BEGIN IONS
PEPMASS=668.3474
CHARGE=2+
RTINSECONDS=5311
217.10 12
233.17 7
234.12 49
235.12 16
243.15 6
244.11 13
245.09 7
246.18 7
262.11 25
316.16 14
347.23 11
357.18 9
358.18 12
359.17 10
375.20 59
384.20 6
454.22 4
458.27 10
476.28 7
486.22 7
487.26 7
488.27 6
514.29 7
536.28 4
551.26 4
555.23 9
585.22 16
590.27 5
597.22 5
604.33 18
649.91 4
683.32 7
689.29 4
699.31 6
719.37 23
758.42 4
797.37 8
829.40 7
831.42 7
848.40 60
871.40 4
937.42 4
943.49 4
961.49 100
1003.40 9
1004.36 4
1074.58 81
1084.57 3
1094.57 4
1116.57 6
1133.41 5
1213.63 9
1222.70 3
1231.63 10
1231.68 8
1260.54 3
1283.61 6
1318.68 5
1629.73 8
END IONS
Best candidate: NFLLEDQETVK
Confidence: firm
Calculated mass: 1334.6718 Da
Explained intensity: 59%
Cleavages seen: 7 of 10
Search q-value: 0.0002
Source protein: Serine hydroxymethyltransferase (shmt2.L, Q6AXB3)
Protein positions: 462-472
Organism: Xenopus laevis
Peak labels: y8+ 961.49 | y9+ 1074.58 | y7+ 848.40 | b3+ 375.20 | a2+ 234.12 | b2+ 262.11 | y5+ 604.33 | b2-H2O+ 244.11 | b3-NH3+ 358.18 | y3+ 347.23 | y4-H2O+ 458.27 | y2+ 246.18 | y4+ 476.28 | b2-NH3+ 245.09 | y8-H2O+ 943.49

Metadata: The sample was sourced from Xenopus laevis. Recorded for this sample: material: chromatin immunoprecipitate from sperm nuclei replicated in egg extract; extract: formaldehyde cross-linked chromatin immunoprecipitation, in-gel tryptic digest. The enzyme used for digestion was trypsin. Mass spectrometer: TripleTOF 4600.